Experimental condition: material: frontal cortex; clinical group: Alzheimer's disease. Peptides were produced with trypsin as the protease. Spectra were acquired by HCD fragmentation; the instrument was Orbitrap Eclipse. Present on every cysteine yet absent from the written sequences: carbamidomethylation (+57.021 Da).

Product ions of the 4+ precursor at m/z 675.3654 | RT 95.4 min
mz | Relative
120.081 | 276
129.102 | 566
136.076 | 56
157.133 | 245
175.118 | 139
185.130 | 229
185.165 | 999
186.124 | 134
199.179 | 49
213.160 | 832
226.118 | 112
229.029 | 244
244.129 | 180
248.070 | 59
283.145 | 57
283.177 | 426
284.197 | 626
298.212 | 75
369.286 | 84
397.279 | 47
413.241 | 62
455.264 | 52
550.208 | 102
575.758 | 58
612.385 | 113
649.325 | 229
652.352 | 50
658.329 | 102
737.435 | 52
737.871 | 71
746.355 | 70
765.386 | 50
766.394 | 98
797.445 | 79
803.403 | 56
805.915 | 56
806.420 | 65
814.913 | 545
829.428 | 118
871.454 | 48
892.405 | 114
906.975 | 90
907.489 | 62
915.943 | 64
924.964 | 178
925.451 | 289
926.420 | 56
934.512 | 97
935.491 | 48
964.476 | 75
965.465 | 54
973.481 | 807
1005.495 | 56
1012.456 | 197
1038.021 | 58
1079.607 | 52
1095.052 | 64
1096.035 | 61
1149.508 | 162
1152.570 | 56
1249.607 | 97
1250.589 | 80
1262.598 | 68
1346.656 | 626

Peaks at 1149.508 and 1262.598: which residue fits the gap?
The step is 113.090; leucine or isoleucine (L/I) has residue mass 113.084 and matches it.

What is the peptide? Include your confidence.
VLALLDKPPFLTQLHSCFQTVDR
Confidence in the match: 0.99

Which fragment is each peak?
immonium F 120.081
int. LA-CO 157.133
y(1) 175.118
int. LA 185.130
a(2) 185.165
b(2) 213.160
int. DK 244.129
int. SC 248.070
b(3) 284.197
int. LAL 298.212
a(4) 369.286
b(4) 397.279
int. ALLD 413.241
int. PPFL 455.264
y(16)+++ 649.325
y(12)++ 746.355
y(6) 765.386
y(21)+++ 829.428
y(15)-H2O++ 915.943
y(15)++ 924.964
y(16)-H2O++ 964.476
y(16)++ 973.481
y(8) 1012.456
y(18)++ 1095.052
y(9) 1149.508
y(10) 1262.598

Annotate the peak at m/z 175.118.
That's y(1) at m/z 175.118, in other words the last residue (R), charge 1+.

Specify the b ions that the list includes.
b2, b3 and b4.

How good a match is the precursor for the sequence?
m/z calculated: 675.3651. Resulting error: +0.5 ppm.

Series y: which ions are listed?
y1, y6, y8, y9, y10, y12, y15, y16, y18 and y21.